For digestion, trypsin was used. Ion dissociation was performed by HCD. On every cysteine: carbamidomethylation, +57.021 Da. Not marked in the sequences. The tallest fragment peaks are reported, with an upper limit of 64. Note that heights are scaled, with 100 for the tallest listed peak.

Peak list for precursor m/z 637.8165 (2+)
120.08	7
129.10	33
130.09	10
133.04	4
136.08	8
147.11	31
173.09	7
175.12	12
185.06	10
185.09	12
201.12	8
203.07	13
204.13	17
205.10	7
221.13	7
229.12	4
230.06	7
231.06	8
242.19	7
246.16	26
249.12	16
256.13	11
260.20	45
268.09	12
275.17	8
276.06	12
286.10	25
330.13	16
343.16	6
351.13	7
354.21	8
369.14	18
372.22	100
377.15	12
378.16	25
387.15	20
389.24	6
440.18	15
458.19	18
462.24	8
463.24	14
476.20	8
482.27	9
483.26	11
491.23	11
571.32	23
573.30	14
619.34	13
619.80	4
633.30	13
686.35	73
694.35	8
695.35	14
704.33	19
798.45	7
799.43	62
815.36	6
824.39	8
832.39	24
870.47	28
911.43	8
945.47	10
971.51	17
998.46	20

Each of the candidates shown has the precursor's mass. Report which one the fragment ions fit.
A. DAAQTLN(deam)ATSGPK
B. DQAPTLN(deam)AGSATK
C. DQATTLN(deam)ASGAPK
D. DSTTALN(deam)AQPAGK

Answer: D
How many b and y ions does each candidate match? 1 for A, 1 for B, 2 for C and 11 for D.

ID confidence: very high
Fragment assignments:
| m/z | ion |
|---|---|
| 372.22 | y4 |
| 686.35 | y7 |
| 799.43 | y8 |
| 129.10 | y1-H2O |
| 147.11 | y1 |
| 870.47 | y9 |
| 286.10 | b3-H2O |
| 571.32 | y6 |
| 387.15 | b4-H2O |
| 458.19 | b5-H2O |
| 971.51 | y10 |
| 204.13 | y2 |
| 203.07 | b2 |
| 483.26 | y5-NH3 |
| 185.06 | b2-H2O |
| 130.09 | y1-NH3 |
| 476.20 | b5 |
| 201.12 | int. LN(deam)-CO |
| 275.17 | y3 |
| 354.21 | y4-H2O |
| 173.09 | int. TA |
| 229.12 | int. LN(deam) |